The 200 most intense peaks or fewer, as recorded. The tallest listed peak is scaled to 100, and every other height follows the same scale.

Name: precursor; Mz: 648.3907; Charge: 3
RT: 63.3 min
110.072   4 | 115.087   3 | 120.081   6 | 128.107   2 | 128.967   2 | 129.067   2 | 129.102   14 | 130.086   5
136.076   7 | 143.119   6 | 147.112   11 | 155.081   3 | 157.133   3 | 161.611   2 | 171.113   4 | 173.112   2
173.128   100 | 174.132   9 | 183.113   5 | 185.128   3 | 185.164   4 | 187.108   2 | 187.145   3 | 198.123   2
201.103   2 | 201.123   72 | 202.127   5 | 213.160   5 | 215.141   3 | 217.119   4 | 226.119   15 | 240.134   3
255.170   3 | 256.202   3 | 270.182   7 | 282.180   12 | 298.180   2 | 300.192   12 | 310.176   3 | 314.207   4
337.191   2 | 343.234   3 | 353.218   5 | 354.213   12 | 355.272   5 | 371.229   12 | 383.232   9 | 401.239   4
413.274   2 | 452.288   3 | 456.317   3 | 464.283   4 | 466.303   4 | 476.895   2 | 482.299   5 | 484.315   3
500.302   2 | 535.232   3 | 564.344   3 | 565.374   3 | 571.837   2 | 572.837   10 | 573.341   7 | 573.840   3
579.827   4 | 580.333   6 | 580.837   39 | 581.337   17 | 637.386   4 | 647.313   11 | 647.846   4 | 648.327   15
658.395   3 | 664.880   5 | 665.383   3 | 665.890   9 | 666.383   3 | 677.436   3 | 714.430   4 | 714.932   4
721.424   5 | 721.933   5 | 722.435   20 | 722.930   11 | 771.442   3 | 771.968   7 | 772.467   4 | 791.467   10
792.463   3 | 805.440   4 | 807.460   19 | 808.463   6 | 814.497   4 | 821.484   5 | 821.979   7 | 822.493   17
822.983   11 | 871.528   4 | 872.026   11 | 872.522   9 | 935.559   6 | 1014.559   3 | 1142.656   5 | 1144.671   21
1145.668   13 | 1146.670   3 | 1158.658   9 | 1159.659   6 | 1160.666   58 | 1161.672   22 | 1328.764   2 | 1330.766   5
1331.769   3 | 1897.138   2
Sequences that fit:
* SLVTVLGIPQKP[Oxidation]IITGYK (70%)
Measured neutral mass: 1942.150 Da
Fragment annotation: y1-18 (129.10), y1-17 (130.09), Imm-Y (136.08), int(LG-28) (143.12), y1 (147.11), int(LG) (171.11), a2 (173.13), a2 isotope (174.13), b2-18 (183.11), int(LV-28) (185.16), int(PQ-28) (198.12), b2 (201.12), b2 isotope (202.13), int(LV) (213.16), int(PQ) (226.12), int(VLG) (270.18), b3-18 (282.18), b3 (300.19), y2 (310.18), int(LVT) (314.21), int(PQK) (354.21), int(TVLG) (371.23), b4-18 (383.23), b4 (401.24), int(LVTV) (413.27), b5-18 (482.30), b5 (500.30), y10-18^2 (571.84), y10^2 (580.84), y10^2 isotope (581.34), y11^2 (637.39), y12^2 (665.89), y13^2 (722.44), y14^2 (771.97), y14^2 isotope (772.47), y7 (807.46), y7 isotope (808.46), y15^2 (822.49), y16^2 (872.03), y16^2 isotope (872.52), y8 (935.56), y10-18 (1142.66), y10 (1160.67), y10 isotope (1161.67), y12 (1330.77), y12 isotope (1331.77)

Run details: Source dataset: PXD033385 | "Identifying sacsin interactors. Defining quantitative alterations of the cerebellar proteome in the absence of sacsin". The study covers Homo sapiens and Mus musculus. Conditions of this sample: strain: C57BL/6; material: cerebellum; genotype: wild type; extract: whole tissue lysate (8 M urea); method: Orbitrap Exploris 480. Protein digestion was performed with trypsin. How were the ions fragmented? By HCD.